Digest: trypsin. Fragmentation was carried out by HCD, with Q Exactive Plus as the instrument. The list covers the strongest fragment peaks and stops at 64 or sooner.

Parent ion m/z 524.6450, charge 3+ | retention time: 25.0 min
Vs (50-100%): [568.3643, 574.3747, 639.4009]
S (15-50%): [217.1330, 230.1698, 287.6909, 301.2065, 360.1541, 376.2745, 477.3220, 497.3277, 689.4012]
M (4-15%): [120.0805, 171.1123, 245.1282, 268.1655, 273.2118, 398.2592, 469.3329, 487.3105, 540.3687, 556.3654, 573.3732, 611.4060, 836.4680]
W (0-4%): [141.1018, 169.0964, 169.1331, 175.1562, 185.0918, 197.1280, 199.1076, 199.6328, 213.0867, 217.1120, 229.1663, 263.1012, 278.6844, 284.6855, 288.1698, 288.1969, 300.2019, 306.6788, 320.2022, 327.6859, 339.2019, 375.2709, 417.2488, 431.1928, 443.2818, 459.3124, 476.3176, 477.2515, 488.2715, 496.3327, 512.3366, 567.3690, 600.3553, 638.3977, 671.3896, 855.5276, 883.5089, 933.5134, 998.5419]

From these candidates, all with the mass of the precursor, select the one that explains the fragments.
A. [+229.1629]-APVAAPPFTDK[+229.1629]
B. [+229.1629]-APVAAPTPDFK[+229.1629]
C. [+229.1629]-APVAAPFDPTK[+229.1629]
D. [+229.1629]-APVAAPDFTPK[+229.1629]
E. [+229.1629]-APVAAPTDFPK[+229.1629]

Best fit: C

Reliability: 0.99
Assignments: [(376.2745, "y1"), (477.3220, "y2"), (574.3747, "y3"), (287.6909, "y3++"), (689.4012, "y4"), (836.4680, "y5"), (933.5134, "y6"), (301.2065, "b1"), (398.2592, "b2"), (497.3277, "b3"), (568.3643, "b4"), (639.4009, "b5"), (998.5419, "b8"), (459.3124, "y2-H2O"), (556.3654, "y3-H2O"), (278.6844, "y3-H2O++"), (671.3896, "y4-H2O"), (273.2118, "a1"), (469.3329, "a3"), (540.3687, "a4"), (611.4060, "a5"), (141.1018, "internal AP-CO"), (169.0964, "internal AP"), (169.1331, "internal PV-CO"), (171.1123, "internal VA"), (185.0918, "internal DP-CO"), (197.1280, "internal PV"), (199.1076, "internal PT"), (213.0867, "internal DP"), (217.1330, "internal PF-CO"), (245.1282, "internal PF"), (263.1012, "internal FD"), (268.1655, "internal PVA"), (339.2019, "internal PVAA"), (360.1541, "internal PFD"), (431.1928, "internal APFD"), (120.0805, "immonium F"), (230.1698, "cleaved tag")]